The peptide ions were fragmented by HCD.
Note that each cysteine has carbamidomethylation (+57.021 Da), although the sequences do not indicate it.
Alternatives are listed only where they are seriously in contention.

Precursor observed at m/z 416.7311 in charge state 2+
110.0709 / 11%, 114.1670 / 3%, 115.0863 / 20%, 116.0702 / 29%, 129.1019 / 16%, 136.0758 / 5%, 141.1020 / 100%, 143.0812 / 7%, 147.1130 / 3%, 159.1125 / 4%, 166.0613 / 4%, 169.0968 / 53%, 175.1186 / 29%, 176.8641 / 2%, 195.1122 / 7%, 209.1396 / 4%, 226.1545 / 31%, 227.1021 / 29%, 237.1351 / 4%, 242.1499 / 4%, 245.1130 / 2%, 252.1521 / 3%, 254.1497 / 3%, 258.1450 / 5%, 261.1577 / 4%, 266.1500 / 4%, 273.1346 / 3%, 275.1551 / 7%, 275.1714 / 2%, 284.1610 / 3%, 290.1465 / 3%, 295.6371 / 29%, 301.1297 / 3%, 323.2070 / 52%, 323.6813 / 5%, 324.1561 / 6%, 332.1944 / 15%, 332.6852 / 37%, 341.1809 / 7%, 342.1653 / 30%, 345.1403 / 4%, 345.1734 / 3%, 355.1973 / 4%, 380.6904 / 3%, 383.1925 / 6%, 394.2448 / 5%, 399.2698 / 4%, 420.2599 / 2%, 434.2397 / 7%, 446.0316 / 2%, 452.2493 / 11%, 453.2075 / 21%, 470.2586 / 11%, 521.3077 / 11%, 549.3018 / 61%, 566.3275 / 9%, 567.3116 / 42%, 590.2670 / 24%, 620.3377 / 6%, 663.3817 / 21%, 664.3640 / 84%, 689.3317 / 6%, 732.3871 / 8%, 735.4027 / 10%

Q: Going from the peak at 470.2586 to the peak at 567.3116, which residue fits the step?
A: Subtraction gives 97.0530, which matches the residue mass of proline (P) (97.0528).

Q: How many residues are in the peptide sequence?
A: Peptide length = 8 residues.

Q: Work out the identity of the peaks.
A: y1 +P at 116.0702; y2 +E at 245.1130; y3 +P at 342.1653; y4 +K at 470.2586; y5 +P at 567.3116; y5++ at 284.1610; y6 +P at 664.3640; y6++ at 332.6852; y7 +A at 735.4027; b2 +PA at 169.0968; b3 +P at 266.1500; y2-H2O at 227.1021; y3-H2O at 324.1561; y4-H2O at 452.2493; y5-H2O at 549.3018; y5-H2O++ at 275.1551; y6-H2O++ at 323.6813; a2 at 141.1020; PP internal at 195.1122; PK internal at 226.1545; PPK internal at 323.2070; KPE internal at 355.1973; APPK internal at 394.2448; PPKP internal at 420.2599

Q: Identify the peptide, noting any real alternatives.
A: {"PAPPKPEP": "99%"}

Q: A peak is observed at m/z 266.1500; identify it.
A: m/z 266.1500 corresponds to b3, i.e. the first 3 residues (PAP), charge 1+.

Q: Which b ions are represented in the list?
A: b2 and b3.

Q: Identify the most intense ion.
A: Peak m/z 141.1020 -> a2: the first 2 residues (PA), charge 1+, minus CO.